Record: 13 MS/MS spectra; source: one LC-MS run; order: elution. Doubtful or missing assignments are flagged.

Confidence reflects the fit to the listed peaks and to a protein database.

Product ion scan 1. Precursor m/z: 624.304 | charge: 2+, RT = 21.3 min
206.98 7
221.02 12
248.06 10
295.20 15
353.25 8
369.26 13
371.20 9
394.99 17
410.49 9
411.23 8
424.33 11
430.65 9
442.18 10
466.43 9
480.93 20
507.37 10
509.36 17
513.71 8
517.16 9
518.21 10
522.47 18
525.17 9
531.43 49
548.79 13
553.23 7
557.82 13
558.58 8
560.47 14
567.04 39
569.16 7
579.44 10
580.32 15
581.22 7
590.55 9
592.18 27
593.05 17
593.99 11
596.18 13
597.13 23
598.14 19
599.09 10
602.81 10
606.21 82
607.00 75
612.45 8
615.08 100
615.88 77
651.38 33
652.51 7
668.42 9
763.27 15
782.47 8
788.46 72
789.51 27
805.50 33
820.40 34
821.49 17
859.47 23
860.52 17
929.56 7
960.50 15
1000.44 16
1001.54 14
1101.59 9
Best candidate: DATTAHANFATK (0.99)
PTMs: none
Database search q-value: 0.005
Residues the ladder does not order: none
Peaks accounted for:
248.06,y2
371.20,b4-H2O
394.99,y7²⁺
442.18,b5-H2O
480.93,y9²⁺
531.43,y10²⁺
567.04,y11²⁺
580.32,y5
581.22,y5 isotope
597.13,b6
615.08,prec-H2O²⁺
651.38,y6
652.51,y6 isotope
668.42,b7
782.47,b8
788.46,y7
789.51,y7 isotope
859.47,y8
929.56,b9
960.50,y9
1000.44,b10
1101.59,b11

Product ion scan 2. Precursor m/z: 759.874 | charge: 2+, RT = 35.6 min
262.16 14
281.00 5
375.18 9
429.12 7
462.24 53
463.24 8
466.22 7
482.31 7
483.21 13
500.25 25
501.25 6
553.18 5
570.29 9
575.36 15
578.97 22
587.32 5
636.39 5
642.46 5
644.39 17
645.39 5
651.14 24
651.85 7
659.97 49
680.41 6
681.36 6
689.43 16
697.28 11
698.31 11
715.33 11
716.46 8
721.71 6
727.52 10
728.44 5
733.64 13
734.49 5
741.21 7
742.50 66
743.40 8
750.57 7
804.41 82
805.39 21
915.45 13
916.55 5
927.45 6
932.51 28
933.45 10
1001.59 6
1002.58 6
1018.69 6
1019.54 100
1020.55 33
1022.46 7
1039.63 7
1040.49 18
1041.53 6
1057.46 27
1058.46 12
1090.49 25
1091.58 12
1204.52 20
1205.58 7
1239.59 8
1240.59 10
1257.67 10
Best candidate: SLNNASQN[Deamidated]NVSIEK (0.85); SLNNASQNN[Deamidated]VSIEK (0.15)
The peaks do not settle the modification site.
PTMs: deamidation on N8
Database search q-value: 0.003
Residues the ladder does not order: S1-L2, V10-K14
Peaks accounted for (top candidate):
429.12,b4
482.31,b5-H2O
483.21,b5-NH3
500.25,b5
501.25,b5 isotope
570.29,b6-NH3
575.36,y5
587.32,b6
659.97,y12²⁺
689.43,y6
697.28,b7-H2O
698.31,b7-NH3
715.33,b7
804.41,y7
805.39,y7 isotope
915.45,y8-NH3
916.55,y8-NH3 isotope
927.45,b9-NH3
932.51,y8
933.45,y8 isotope
1001.59,y9-H2O
1019.54,y9
1020.55,y9 isotope
1090.49,y10
1091.58,y10 isotope
1204.52,y11
1205.58,y11 isotope

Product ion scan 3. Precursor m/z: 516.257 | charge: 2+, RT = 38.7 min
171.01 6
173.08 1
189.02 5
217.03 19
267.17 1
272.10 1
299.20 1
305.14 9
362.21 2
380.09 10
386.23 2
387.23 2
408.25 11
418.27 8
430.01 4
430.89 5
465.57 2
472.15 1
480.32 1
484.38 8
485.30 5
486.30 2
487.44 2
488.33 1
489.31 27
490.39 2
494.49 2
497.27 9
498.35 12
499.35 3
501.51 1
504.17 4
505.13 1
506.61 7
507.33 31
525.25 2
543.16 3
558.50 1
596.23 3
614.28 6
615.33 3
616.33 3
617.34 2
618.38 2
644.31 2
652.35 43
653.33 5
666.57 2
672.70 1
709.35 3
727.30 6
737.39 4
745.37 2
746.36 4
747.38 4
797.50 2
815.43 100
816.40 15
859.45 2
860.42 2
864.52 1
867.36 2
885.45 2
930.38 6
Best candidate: N[Deamidated]TYYASIAK (0.90); N[Deamidated]TYYAISAK (0.10)
Two adjacent residues could be the other way round.
PTMs: deamidation on N1
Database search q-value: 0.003
Residues the ladder does not order: N1-T2, S6-K9
Peaks accounted for (top candidate):
189.02,a2
217.03,b2
380.09,b3
408.25,y7²⁺
418.27,y4
489.31,y5
490.39,y5 isotope
507.33,prec-H2O²⁺
525.25,b4-H2O
543.16,b4
596.23,b5-H2O
614.28,b5
615.33,b5 isotope
652.35,y6
653.33,y6 isotope
815.43,y7
816.40,y7 isotope

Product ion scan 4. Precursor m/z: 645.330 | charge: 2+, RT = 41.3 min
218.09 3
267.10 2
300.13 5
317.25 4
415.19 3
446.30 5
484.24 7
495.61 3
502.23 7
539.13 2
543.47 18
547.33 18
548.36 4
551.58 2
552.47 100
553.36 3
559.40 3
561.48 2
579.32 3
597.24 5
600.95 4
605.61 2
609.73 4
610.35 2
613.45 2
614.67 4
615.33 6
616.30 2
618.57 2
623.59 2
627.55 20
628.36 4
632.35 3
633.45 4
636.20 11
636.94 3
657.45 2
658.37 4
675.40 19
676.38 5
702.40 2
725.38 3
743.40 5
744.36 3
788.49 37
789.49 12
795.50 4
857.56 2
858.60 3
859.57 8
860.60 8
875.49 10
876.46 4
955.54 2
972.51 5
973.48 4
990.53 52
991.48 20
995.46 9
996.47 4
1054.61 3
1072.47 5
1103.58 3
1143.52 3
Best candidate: ADLN[Deamidated]SLQTEVAK (0.99)
PTMs: deamidation on N4
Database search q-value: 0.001
Residues the ladder does not order: A1-D2
Peaks accounted for:
218.09,y2
300.13,b3
317.25,y3
415.19,b4
446.30,y4
484.24,b5-H2O
502.23,b5
543.47,y10-H2O²⁺
547.33,y5
548.36,y5 isotope
552.47,y10²⁺
597.24,b6-H2O
615.33,b6
616.30,b6 isotope
636.20,prec-H2O²⁺
657.45,y6-H2O
658.37,y6-NH3
675.40,y6
676.38,y6 isotope
725.38,b7-H2O
743.40,b7
744.36,b7 isotope
788.49,y7
789.49,y7 isotope
857.56,y8-H2O
875.49,y8
876.46,y8 isotope
955.54,b9-H2O
972.51,y9-H2O
990.53,y9
991.48,y9 isotope
1054.61,b10-H2O
1072.47,b10
1103.58,y10
1143.52,b11

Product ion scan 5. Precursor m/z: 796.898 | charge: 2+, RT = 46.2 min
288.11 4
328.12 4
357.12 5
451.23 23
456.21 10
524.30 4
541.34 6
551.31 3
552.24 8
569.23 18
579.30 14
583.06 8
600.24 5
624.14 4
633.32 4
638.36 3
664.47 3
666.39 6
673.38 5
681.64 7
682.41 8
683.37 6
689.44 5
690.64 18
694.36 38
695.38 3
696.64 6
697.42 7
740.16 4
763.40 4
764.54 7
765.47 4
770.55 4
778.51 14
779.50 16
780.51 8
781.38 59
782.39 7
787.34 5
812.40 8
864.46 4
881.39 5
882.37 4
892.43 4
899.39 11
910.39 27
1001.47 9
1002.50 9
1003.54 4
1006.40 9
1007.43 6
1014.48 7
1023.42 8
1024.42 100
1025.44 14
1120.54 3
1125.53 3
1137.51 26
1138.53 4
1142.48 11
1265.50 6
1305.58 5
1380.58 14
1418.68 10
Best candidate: LVDQINESN[Deamidated]QYIR (0.98)
PTMs: deamidation on N9
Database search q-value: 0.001
Residues the ladder does not order: L1-V2
Peaks accounted for:
288.11,y2
328.12,b3
451.23,y3
456.21,b4
541.34,a5
551.31,b5-H2O
552.24,b5-NH3
569.23,b5 or y9²⁺
579.30,y4
633.32,y10²⁺
666.39,b6-NH3
683.37,b6
690.64,y11²⁺
694.36,y5
695.38,y5 isotope
763.40,y6-H2O
781.38,y6
782.39,y6 isotope
812.40,b7
881.39,b8-H2O
892.43,y7-H2O
899.39,b8
910.39,y7
1006.40,y8-H2O
1014.48,b9
1024.42,y8
1025.44,y8 isotope
1120.54,y9-NH3
1125.53,b10-NH3
1137.51,y9
1138.53,y9 isotope
1142.48,b10
1265.50,y10
1305.58,b11
1380.58,y11
1418.68,b12

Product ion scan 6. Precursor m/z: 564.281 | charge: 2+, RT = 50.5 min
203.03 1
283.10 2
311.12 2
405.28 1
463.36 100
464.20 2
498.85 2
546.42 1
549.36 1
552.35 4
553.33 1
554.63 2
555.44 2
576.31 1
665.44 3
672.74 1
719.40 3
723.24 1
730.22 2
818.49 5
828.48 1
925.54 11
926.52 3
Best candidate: MAPYIFTQ[Deamidated]R (0.98)
PTMs: deamidation on Q8
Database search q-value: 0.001
Residues the ladder does not order: P3-Y4, T7-R9
Peaks accounted for:
405.28,y3
463.36,y7²⁺ or b4
498.85,y8²⁺
552.35,y4
553.33,y4 isotope
555.44,prec-H2O²⁺
576.31,b5
665.44,y5
925.54,y7
926.52,y7 isotope

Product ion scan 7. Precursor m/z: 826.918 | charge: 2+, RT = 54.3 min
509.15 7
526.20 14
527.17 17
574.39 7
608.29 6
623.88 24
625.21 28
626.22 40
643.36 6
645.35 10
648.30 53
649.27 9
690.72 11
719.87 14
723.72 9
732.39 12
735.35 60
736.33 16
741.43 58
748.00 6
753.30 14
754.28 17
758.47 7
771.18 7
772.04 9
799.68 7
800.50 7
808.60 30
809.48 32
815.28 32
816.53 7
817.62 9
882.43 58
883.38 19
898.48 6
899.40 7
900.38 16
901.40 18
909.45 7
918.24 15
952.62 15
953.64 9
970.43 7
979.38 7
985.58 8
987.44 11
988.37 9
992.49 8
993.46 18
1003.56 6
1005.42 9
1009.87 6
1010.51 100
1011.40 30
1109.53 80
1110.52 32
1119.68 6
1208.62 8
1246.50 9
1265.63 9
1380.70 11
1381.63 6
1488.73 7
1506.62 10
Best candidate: GNTN[Deamidated]GVVQFSPQYIK (0.98)
PTMs: deamidation on N4
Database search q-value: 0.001
Residues the ladder does not order: G1-N2, P11-I14
Peaks accounted for:
526.20,b6-H2O
527.17,b6-NH3
625.21,b7-H2O
626.22,b7-NH3
643.36,b7
648.30,y5
649.27,y5 isotope
690.72,y12²⁺
732.39,y13-H2O²⁺
735.35,y6
736.33,y6 isotope
741.43,y13²⁺
753.30,b8-H2O
754.28,b8-NH3
771.18,b8
882.43,y7
883.38,y7 isotope
900.38,b9-H2O
901.40,b9-NH3
918.24,b9
987.44,b10-H2O
992.49,y8-H2O
993.46,y8-NH3
1005.42,b10
1010.51,y8
1011.40,y8 isotope
1109.53,y9
1110.52,y9 isotope
1208.62,y10
1265.63,y11
1380.70,y12
1381.63,y12 isotope
1488.73,b14-H2O
1506.62,b14

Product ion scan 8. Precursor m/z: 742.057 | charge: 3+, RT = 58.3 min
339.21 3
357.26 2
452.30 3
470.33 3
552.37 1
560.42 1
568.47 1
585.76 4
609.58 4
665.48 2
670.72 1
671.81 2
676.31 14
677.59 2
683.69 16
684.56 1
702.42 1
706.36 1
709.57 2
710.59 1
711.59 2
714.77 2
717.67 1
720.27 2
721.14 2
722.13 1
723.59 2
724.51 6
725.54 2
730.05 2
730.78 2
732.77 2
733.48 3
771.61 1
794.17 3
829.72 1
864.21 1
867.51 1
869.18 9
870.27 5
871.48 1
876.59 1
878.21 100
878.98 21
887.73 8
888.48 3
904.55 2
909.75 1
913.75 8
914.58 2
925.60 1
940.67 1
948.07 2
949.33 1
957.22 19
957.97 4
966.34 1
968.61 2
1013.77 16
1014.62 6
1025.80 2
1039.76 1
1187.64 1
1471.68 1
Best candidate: VVISAPAGNDLPTIVYN[Deamidated]TNHK (0.40); VVISAPAGNDLPTIVYNTN[Deamidated]HK (0.40)
The peaks do not settle the modification site.
Peaks accounted for (top candidate):
452.30,b5-H2O
470.33,b5
676.31,y19³⁺
724.51,b15²⁺
794.17,y14²⁺
869.18,y16-H2O²⁺
878.21,y16²⁺
913.75,y17²⁺
948.07,y18-H2O²⁺
957.22,y18²⁺
1013.77,y19²⁺

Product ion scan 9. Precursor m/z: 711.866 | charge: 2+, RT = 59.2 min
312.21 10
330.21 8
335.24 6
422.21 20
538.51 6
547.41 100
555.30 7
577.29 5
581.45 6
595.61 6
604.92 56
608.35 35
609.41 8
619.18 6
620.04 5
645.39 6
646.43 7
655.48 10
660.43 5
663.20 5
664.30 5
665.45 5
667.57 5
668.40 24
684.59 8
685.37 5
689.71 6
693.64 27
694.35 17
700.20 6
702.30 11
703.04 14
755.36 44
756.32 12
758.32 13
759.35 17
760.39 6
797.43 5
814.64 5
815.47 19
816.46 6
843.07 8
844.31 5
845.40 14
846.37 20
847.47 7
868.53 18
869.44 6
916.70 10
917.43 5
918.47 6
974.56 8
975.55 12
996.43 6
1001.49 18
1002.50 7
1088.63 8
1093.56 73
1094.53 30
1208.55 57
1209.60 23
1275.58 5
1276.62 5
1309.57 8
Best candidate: ITN[Deamidated]PQIFWSTSK (0.99)
PTMs: deamidation on N3
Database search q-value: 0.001
Residues the ladder does not order: T10-S11
Peaks accounted for:
312.21,b3-H2O
330.21,b3
335.24,y3
422.21,y4
547.41,y9²⁺
555.30,b5
604.92,y10²⁺
608.35,y5
609.41,y5 isotope
655.48,y11²⁺
668.40,b6
703.04,prec-H2O²⁺
755.36,y6
756.32,y6 isotope
797.43,b7-H2O
815.47,b7
816.46,b7 isotope
868.53,y7
869.44,y7 isotope
996.43,y8
1001.49,b8
1002.50,b8 isotope
1088.63,b9
1093.56,y9
1094.53,y9 isotope
1208.55,y10
1209.60,y10 isotope
1276.62,b11
1309.57,y11

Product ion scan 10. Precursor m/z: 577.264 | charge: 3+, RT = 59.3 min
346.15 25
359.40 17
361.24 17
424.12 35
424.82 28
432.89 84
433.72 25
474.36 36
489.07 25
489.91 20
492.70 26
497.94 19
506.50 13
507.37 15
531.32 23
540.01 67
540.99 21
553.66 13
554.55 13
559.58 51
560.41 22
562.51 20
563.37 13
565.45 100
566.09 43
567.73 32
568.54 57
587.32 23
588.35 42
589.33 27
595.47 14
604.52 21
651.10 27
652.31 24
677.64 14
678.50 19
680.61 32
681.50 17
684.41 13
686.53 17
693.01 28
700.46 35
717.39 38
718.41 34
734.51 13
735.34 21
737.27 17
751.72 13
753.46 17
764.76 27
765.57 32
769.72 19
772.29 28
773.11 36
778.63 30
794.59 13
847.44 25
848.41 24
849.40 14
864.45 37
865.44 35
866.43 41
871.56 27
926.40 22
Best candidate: SSN[Deamidated]SFQTLFENQNGR (0.55); SSNSFQ[Deamidated]TLFENQNGR (0.45)
The peaks do not settle the modification site.
Peaks accounted for (top candidate):
346.15,y3
359.40,y6²⁺
432.89,y7²⁺
474.36,y4
507.37,b9²⁺
540.01,y9²⁺
588.35,y5
677.64,y11²⁺
693.01,b12²⁺
717.39,y6
735.34,b7-H2O
753.46,b7
778.63,y13²⁺ or b14²⁺
864.45,y7
866.43,b8

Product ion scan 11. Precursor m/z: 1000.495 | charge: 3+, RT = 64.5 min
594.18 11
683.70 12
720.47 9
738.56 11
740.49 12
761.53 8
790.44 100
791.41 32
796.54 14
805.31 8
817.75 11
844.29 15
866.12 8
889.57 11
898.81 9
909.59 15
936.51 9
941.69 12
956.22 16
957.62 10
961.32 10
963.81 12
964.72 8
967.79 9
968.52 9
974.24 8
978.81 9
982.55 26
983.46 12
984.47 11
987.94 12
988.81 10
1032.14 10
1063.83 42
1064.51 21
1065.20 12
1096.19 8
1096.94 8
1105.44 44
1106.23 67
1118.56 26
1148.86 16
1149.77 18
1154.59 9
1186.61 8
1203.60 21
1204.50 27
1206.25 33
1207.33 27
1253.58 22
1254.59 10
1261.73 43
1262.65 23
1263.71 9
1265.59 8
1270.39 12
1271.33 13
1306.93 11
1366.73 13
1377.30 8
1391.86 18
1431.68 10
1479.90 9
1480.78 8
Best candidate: IIQDYKDYDVLIEGN[Deamidated]TDNVPVSTTSAK (0.80)
Peaks accounted for:
594.18,y6
740.49,b12²⁺
761.53,b6
790.44,y8
791.41,y8 isotope
805.31,b13²⁺
817.75,y16²⁺
889.57,y9
941.69,b16²⁺
1105.44,b19²⁺
1118.56,y11
1154.59,b9
1203.60,b21²⁺
1253.58,b10
1254.59,b10 isotope
1265.59,y23²⁺
1366.73,b11
1391.86,b25²⁺
1479.90,b12
1480.78,b12 isotope

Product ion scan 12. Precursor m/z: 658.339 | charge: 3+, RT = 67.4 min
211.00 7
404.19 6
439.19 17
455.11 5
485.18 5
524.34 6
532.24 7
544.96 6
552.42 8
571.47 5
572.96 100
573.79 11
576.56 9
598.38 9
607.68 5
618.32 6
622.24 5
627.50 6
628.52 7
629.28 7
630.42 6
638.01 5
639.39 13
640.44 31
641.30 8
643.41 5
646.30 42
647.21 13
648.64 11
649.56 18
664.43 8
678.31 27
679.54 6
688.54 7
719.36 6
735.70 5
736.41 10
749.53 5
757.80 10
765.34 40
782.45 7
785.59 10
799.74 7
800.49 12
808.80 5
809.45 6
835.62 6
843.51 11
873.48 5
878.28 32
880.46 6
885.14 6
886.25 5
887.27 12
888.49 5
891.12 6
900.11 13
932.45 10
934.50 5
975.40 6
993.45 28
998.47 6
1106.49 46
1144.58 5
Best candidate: GGEIQLTDAIDTLNQTQR (0.99)
PTMs: none
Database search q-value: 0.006
Residues the ladder does not order: G1-Q5, D8-A9, D11-L13, T16-Q17
Peaks accounted for:
404.19,y3
485.18,b5
532.24,y4
544.96,y9²⁺
598.38,b6
638.01,y11²⁺
646.30,y5
647.21,y5 isotope
664.43,b13²⁺
688.54,y12²⁺
785.59,b15²⁺
843.51,y7-NH3
900.11,b17²⁺
975.40,y8
998.47,b10

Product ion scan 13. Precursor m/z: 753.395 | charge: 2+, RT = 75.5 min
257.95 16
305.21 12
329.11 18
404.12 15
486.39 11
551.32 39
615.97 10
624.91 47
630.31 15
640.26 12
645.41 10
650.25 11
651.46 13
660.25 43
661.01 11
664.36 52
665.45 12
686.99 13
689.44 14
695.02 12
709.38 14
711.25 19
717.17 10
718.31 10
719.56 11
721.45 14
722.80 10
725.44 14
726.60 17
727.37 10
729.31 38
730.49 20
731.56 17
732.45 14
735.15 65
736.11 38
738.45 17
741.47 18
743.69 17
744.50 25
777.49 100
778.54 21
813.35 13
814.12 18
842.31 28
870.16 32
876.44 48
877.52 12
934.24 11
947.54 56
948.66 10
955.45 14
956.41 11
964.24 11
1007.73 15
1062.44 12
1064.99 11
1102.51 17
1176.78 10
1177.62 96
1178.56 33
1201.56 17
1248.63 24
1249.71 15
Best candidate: DAAAN[Deamidated]DAVILFVGTK (0.98)
PTMs: deamidation on N5
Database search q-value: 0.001
Residues the ladder does not order: D1-A2, G13-K15
Peaks accounted for:
257.95,b3
305.21,y3
329.11,b4
404.12,y4
551.32,y5
624.91,y12²⁺
630.31,b7
660.25,y13²⁺
664.36,y6
665.45,y6 isotope
711.25,b8-H2O
729.31,b8
730.49,b8 isotope
744.50,prec-H2O²⁺
777.49,y7
778.54,y7 isotope
842.31,b9
876.44,y8
877.52,y8 isotope
947.54,y9
948.66,y9 isotope
955.45,b10
956.41,b10 isotope
1062.44,y10
1102.51,b11
1177.62,y11
1178.56,y11 isotope
1201.56,b12
1248.63,y12
1249.71,y12 isotope

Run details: Enzyme: trypsin. The spectra come from LTQ Orbitrap Velos, and fragmentation was by CID. Fragment masses are of low resolution, good to about 0.5 m/z.